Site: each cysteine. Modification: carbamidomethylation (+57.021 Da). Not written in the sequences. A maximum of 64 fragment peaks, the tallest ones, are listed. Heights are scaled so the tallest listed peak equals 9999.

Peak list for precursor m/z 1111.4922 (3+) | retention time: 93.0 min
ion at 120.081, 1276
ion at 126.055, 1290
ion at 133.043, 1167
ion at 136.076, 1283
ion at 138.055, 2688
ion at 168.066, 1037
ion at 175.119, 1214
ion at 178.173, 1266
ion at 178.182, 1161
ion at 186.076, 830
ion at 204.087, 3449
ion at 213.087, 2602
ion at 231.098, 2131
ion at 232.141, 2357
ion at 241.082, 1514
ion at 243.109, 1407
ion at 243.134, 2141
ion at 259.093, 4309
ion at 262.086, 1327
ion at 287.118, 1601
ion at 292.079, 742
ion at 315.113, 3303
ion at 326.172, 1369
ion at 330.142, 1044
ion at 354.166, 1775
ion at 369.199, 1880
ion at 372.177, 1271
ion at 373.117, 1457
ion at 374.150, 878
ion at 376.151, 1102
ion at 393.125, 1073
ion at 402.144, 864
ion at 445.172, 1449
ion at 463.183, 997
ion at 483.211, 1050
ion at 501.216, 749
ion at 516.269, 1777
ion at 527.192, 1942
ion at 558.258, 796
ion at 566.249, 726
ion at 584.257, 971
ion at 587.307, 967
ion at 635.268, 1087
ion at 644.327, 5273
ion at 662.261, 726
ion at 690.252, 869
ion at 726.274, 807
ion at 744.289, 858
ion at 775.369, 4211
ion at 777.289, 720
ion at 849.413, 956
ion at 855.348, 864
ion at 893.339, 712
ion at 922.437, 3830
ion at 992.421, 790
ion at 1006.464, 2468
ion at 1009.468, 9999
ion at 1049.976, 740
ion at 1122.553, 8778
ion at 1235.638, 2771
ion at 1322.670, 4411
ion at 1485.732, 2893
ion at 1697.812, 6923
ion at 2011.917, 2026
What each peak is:
- y1 +R, 175.119
- y2 +G, 232.141
- y3 +H, 369.199
- y4 +F, 516.269
- y5 +A, 587.307
- y6 +G, 644.327
- y7 +M, 775.369
- y8 +F, 922.437
- y9 +S, 1009.468
- y10 +L, 1122.553
- y11 +I, 1235.638
- y12 +S, 1322.670
- y13 +Y, 1485.732
- y15 +PD, 1697.812
- y15++, 849.413
- y18 +PGC, 2011.917
- y18++, 1006.464
- y19++ +S, 1049.976
- b2 +EE, 259.093
- b3 +L, 372.177
- b4 +E, 501.216
- b7 +TCM, 893.339
- b2-H2O, 241.082
- b3-H2O, 354.166
- b4-H2O, 483.211
- b5-H2O, 584.257
- b6-H2O, 744.289
- a2, 231.098
- internal-PD, 213.087
- internal-NQ, 243.109
- internal-EL, 243.134
- internal-TC, 262.086
- internal-CM, 292.079
- internal-PGC, 315.113
- internal-NQS, 330.142
- internal-CPD, 373.117
- internal-PDY, 376.151
- internal-TCM, 393.125
- internal-SPGC, 402.144
- internal-PDYS, 463.183
- internal-PGCPD, 527.192
- internal-PGCPDY, 690.252
- F immonium, 120.081
- C(cam) immonium, 133.043
- Y immonium, 136.076
Proposed sequence: EELETCMVNQSPGCPDYSILSFMGAFHGR (99%)
Precursor error: +4.2 ppm; Bond coverage: 20 of 28; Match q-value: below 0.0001; Protein match: 4-aminobutyrate aminotransferase, mitochondrial (Abat, P61922); Location: 192-220; Organism: Mus musculus; Precursor neutral mass: 3331.455 Da

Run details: The study develops StrucGP, an algorithm for interpreting site-specific N-glycan structures on intact glycopeptides from tandem mass spectra. Intact glycopeptides from mouse brain, Drosophila cells and a mixture of four standard glycoproteins were analysed, using different combinations of desalting and enrichment columns and exoglycosidase digestions (sialidase, fucosidase, hexosaminidase, galactosidase) to validate the structure assignments. Conditions of this sample: organism: Mus musculus; material: brain; treatment: untreated; extract: MAX glycopeptide enrichment. The protease used was trypsin. Spectra were acquired by HCD fragmentation; the instrument was Orbitrap Fusion Lumos.